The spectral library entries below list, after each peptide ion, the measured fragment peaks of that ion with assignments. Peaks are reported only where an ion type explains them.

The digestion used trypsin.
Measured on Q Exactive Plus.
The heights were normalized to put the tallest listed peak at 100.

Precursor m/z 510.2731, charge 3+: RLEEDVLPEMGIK
[
- 643.303 (100) (b5),
- 674.353 (72) (y6),
- 742.371 (54) (b6),
- 448.259 (17) (y4),
- 415.165 (10) (int PEMG),
- 227.102 (10) (int PE),
- 827.462 (7) (a7),
- 855.457 (7) (b7),
- 577.300 (6) (y5),
- 787.433 (6) (y7),
- 129.102 (6) (y1-H2O),
- 337.680 (5) (y6 2+),
- 147.112 (5) (y1),
- 317.218 (5) (y3),
- 199.107 (4) (int PE-CO),
- 714.374 (2) (a6),
- 130.086 (2) (y1-NH3),
- 399.236 (2) (b3),
- 358.142 (2) (int PEM),
- 626.274 (2) (b5-NH3),
- 656.337 (2) (y6-H2O)
]
Posterior probability: 99%

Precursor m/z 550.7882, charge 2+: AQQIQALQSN
[
- 86.097 (100) (imm. L/I),
- 133.061 (60) (y1),
- 101.071 (55) (imm. Q),
- 220.093 (51) (y2),
- 203.066 (45) (y2-NH3),
- 200.102 (39) (b2),
- 328.160 (39) (b3),
- 84.045 (27) (imm. Q-NH3),
- 441.244 (21) (b4),
- 424.218 (20) (b4-NH3),
- 242.150 (20) (int QI),
- 640.343 (18) (b6),
- 330.141 (11) (y3-H2O),
- 313.186 (10) (int IQA),
- 370.208 (9) (int QQI),
- 87.056 (8) (imm. N),
- 183.076 (7) (b2-NH3),
- 216.098 (7) (int QS),
- 331.123 (7) (y3-NH3),
- 198.087 (7) (int QS-H2O)
]
Posterior probability: 99%